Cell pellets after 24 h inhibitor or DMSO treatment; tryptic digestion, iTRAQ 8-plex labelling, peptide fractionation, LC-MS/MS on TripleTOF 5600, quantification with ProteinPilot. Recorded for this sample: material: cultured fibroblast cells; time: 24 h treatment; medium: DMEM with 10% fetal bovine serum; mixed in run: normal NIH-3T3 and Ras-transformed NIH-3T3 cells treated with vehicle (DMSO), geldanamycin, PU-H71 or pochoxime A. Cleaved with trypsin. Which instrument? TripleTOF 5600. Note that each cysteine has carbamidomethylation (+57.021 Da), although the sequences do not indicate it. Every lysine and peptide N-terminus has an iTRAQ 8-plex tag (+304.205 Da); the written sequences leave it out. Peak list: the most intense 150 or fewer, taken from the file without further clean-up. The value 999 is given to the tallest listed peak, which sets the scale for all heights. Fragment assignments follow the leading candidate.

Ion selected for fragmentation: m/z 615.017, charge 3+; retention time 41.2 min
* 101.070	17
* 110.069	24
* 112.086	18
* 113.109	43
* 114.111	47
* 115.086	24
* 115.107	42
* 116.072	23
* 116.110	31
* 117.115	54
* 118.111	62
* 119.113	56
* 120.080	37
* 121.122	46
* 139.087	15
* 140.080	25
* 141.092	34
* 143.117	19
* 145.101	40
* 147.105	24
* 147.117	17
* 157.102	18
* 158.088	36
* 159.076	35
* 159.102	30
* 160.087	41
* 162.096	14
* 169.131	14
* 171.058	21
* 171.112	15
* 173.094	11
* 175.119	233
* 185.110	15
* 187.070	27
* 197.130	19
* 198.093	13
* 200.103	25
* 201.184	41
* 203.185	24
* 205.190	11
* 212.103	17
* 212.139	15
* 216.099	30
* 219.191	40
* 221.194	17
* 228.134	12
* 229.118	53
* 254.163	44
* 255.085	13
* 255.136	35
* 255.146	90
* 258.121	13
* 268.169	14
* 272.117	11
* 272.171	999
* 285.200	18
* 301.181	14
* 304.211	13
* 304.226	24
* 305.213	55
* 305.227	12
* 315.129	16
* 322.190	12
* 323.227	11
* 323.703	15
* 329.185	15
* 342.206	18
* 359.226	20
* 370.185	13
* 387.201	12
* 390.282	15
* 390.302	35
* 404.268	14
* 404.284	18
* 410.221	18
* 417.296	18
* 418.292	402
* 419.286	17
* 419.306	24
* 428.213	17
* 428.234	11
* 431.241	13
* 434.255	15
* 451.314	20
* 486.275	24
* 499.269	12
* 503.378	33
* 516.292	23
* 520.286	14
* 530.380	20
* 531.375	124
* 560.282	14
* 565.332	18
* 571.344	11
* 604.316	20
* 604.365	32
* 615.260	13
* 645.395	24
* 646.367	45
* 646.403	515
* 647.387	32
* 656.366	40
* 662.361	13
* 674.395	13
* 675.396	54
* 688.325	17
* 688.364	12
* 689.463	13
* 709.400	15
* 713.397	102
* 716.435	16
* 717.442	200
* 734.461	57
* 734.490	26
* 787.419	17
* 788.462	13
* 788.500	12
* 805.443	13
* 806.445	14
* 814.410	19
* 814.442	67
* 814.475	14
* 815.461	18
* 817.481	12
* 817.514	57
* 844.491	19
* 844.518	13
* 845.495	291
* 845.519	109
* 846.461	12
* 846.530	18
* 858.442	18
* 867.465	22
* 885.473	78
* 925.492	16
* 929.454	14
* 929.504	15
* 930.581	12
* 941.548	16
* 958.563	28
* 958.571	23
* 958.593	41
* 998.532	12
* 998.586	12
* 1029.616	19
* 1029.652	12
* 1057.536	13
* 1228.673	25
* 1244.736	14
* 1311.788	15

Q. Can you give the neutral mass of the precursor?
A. The expression (m/z − 1.00728) × 3 evaluates to 1842.029 Da.

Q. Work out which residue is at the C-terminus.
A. Arginine (R).

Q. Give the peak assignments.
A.
  175.119 y1 +R
  272.171 y2 +P
  387.201 y3 +D
  486.275 y4 +V
  656.366 y6 +GI
  713.397 y7 +G
  814.442 y8 +T
  885.473 y9 +A
  418.292 b1 +L
  531.375 b2 +L
  646.403 b3 +D
  717.442 b4 +A
  845.495 b5 +Q
  958.593 b6 +L
  1029.616 b7 +A
  255.146 y2-NH3
  867.465 y9-H2O
  941.548 b6-NH3
  390.302 a1
  503.378 a2
  930.581 a6
  143.117 internal GI-CO
  159.076 internal TG
  171.112 internal GI
  187.070 internal DA
  200.103 internal AQ
  216.099 internal TGG
  228.134 internal GGI
  229.118 internal LD
  315.129 internal DAQ
  428.213 internal LDAQ
  101.070 immonium Q
  112.086 immonium R-NH3
  305.213 whole tag
  113.109 reporter
  114.111 reporter
  115.107 reporter
  116.110 reporter
  117.115 reporter
  118.111 reporter
  119.113 reporter
  121.122 reporter

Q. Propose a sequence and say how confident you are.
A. LLDAQLATGGIVDPR
Reliability: 0.90

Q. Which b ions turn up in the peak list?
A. b1, b2, b3, b4, b5, b6 and b7.